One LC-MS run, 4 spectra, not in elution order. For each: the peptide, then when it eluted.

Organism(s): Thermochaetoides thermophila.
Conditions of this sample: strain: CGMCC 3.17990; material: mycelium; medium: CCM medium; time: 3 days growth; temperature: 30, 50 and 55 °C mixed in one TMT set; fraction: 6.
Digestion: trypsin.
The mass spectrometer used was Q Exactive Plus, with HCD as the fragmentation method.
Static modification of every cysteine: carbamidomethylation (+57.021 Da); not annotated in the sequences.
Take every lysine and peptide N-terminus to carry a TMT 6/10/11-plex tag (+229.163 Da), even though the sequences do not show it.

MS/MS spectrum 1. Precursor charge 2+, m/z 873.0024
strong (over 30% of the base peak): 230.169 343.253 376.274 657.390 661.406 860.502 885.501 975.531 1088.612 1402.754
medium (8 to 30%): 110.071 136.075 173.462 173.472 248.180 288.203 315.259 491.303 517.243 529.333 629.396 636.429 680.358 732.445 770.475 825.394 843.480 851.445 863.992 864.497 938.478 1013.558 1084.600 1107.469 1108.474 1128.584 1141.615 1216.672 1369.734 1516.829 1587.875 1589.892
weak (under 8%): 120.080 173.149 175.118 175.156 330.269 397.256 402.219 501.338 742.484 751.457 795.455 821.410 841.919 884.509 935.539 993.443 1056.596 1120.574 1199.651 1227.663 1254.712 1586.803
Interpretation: IWQLDQAGLDK (99%)
Annotated peaks: [(376.274, "y1+ +K"), (491.303, "y2+ +D"), (661.406, "y4+ +GL"), (732.445, "y5+ +A"), (860.502, "y6+ +Q"), (975.531, "y7+ +D"), (1088.612, "y8+ +L"), (1216.672, "y9+ +Q"), (1402.754, "y10+ +W"), (343.253, "b1+ +I"), (529.333, "b2+ +W"), (657.390, "b3+ +Q"), (770.475, "b4+ +L"), (885.501, "b5+ +D"), (1013.558, "b6+ +Q"), (1084.600, "b7+ +A"), (1141.615, "b8+ +G"), (1254.712, "b9+ +L"), (1369.734, "b10+ +D"), (843.480, "y6-NH3+"), (1199.651, "y9-NH3+"), (315.259, "a1+"), (501.338, "a2+"), (629.396, "a3+"), (742.484, "a4+"), (1056.596, "a7+"), (863.992, "precursor-H2O++"), (864.497, "precursor-NH3++"), (230.169, "whole tag")]
Retention time: 29.2 min

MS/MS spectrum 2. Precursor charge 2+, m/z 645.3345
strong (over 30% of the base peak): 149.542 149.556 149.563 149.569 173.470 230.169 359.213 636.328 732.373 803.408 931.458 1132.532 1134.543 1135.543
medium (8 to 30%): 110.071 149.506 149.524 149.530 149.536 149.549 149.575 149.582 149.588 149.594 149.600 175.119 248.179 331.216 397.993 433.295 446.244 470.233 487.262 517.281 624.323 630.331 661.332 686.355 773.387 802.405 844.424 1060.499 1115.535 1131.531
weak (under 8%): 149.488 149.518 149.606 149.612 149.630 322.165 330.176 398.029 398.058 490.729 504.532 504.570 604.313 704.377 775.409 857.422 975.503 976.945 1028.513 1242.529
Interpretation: ESASGAAPGASR (99%)
Annotated peaks: [(175.119, "y1+ +R"), (487.262, "y5+"), (686.355, "y8+ +GAA"), (773.387, "y9+ +S"), (844.424, "y10+ +A"), (931.458, "y11+ +S"), (359.213, "b1+ +E"), (446.244, "b2+ +S"), (517.281, "b3+ +A"), (604.313, "b4+ +S"), (661.332, "b5+ +G"), (732.373, "b6+ +A"), (803.408, "b7+ +A"), (1028.513, "b10+ +PGA"), (470.233, "y5-NH3+"), (331.216, "a1+"), (704.377, "a6+"), (775.409, "a7+"), (636.328, "precursor-H2O++"), (230.169, "whole tag")]
Retention time: 6.5 min

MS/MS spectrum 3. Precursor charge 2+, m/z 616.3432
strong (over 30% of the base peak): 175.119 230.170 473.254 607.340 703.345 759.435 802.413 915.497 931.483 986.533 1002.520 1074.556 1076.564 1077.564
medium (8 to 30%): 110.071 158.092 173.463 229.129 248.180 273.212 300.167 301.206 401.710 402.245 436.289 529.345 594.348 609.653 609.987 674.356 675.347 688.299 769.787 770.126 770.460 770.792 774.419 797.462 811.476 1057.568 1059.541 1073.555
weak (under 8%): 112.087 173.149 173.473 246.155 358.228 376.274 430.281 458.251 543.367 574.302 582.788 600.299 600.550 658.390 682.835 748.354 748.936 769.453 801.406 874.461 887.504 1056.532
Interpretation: AGDTEVLAAR (99%)
Annotated peaks: [(175.119, "y1+ +R"), (246.155, "y2+ +A"), (529.345, "y5+ +VLA"), (658.390, "y6+ +E"), (759.435, "y7+ +T"), (874.461, "y8+ +D"), (931.483, "y9+ +G"), (301.206, "b1+ +A"), (358.228, "b2+ +G"), (473.254, "b3+ +D"), (574.302, "b4+ +T"), (703.345, "b5+ +E"), (802.413, "b6+ +V"), (915.497, "b7+ +L"), (986.533, "b8+ +A"), (1057.568, "b9+ +A"), (158.092, "y1-NH3+"), (229.129, "y2-NH3+"), (300.167, "y3-NH3+"), (273.212, "a1+"), (675.347, "a5+"), (774.419, "a6+"), (887.504, "a7+"), (607.340, "precursor-H2O++"), (112.087, "imm(R-NH3)"), (230.170, "whole tag")]
Retention time: 13.5 min

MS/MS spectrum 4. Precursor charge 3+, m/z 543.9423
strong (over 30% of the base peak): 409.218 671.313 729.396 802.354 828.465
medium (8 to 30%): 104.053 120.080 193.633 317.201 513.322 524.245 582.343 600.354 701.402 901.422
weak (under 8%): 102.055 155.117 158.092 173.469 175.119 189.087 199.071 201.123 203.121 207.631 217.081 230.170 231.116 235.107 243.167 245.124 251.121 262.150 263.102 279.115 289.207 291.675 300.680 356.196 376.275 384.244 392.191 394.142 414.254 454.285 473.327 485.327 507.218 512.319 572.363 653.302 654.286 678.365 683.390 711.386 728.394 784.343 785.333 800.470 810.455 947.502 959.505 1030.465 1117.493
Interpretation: SPVSEVMFDFSR (99%)
Annotated peaks: [(175.119, "y1+ +R"), (262.150, "y2+ +S"), (409.218, "y3+ +F"), (524.245, "y4+ +D"), (671.313, "y5+ +F"), (802.354, "y6+ +M"), (901.422, "y7+ +V"), (1030.465, "y8+ +E"), (1117.493, "y9+ +S"), (317.201, "b1+ +S"), (414.254, "b2+ +P"), (513.322, "b3+ +V"), (600.354, "b4+ +S"), (729.396, "b5+ +E"), (828.465, "b6+ +V"), (959.505, "b7+ +M"), (158.092, "y1-NH3+"), (245.124, "y2-NH3+"), (392.191, "y3-NH3+"), (507.218, "y4-NH3+"), (653.302, "y5-H2O+"), (654.286, "y5-NH3+"), (784.343, "y6-H2O+"), (785.333, "y6-NH3+"), (582.343, "b4-H2O+"), (711.386, "b5-H2O+"), (810.455, "b6-H2O+"), (289.207, "a1+"), (485.327, "a3+"), (572.363, "a4+"), (701.402, "a5+"), (800.470, "a6+"), (189.087, "internal SE-CO"), (199.071, "internal SE-H2O"), (203.121, "internal VM-CO"), (217.081, "internal SE"), (231.116, "internal VM"), (235.107, "internal FS"), (251.121, "internal MF-CO"), (263.102, "internal FD"), (279.115, "internal MF"), (394.142, "internal MFD"), (102.055, "imm(E)"), (104.053, "imm(M)"), (120.080, "imm(F)"), (230.170, "whole tag")]
Retention time: 32.0 min